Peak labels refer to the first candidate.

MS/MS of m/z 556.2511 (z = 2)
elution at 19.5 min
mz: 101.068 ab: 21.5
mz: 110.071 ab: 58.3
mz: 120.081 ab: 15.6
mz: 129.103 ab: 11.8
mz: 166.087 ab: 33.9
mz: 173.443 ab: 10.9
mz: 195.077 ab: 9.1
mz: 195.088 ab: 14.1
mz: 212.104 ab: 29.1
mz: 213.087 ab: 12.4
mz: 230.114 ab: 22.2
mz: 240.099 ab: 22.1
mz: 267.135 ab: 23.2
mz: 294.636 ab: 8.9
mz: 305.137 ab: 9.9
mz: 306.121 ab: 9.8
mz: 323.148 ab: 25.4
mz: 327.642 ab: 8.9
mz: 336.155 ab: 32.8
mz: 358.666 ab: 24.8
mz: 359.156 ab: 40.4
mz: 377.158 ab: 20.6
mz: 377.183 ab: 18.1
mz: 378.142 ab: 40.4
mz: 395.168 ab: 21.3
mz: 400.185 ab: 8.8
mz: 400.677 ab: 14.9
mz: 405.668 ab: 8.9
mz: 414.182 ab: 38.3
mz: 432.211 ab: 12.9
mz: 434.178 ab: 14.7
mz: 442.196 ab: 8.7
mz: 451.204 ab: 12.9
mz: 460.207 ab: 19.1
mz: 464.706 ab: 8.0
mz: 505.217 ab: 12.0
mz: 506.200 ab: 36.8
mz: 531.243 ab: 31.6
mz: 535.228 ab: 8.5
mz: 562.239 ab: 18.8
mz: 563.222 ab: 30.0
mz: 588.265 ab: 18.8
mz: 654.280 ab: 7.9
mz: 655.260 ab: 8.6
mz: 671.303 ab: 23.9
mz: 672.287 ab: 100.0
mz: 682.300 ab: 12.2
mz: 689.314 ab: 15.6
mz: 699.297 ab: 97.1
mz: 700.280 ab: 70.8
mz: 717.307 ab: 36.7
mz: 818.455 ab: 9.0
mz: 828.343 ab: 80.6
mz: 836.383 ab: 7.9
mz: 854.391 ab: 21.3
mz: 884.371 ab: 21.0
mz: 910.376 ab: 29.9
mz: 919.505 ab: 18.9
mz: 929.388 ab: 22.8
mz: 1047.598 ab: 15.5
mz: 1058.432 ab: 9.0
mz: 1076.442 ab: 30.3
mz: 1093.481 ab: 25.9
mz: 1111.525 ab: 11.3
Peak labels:
y1	166.087
y2	267.135
y7	854.391
b3	395.168
b6	717.307
b6^2+	359.156
y3-H2O	377.183
y7-H2O	836.383
b2-H2O	240.099
b3-H2O	377.158
b3-NH3	378.142
b4-H2O	505.217
b4-NH3	506.200
b5-H2O	562.239
b5-NH3	563.222
b6-H2O	699.297
b6-NH3	700.280
b7-NH3	828.343
b7-H2O^2+	414.182
b8-NH3	929.388
b8-H2O^2+	464.706
a2	230.114
a6	689.314
internal-GH	195.088
internal-HQG	323.148
internal-QGHQ	451.204
internal-HQGH	460.207
immonium H	110.071
immonium F	120.081
Suggested sequence: QEHQGHQTF, 99%
Formula: C47H66N16O16 | Monoisotopic mass: 1110.4843 Da | Error: +3.0 ppm | Explained intensity: 58% | Bond coverage: 5 of 8 | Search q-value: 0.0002 | Protein: E3 ubiquitin-protein ligase TRIM22 (TRIM22, Q8IYM9) | Taxon: Homo sapiens | Order taken from the database: Q1-E2, Q4-H6

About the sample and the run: The sample originates from Homo sapiens. Sample preparation did not include digestion with a protease. Which instrument? Orbitrap Fusion.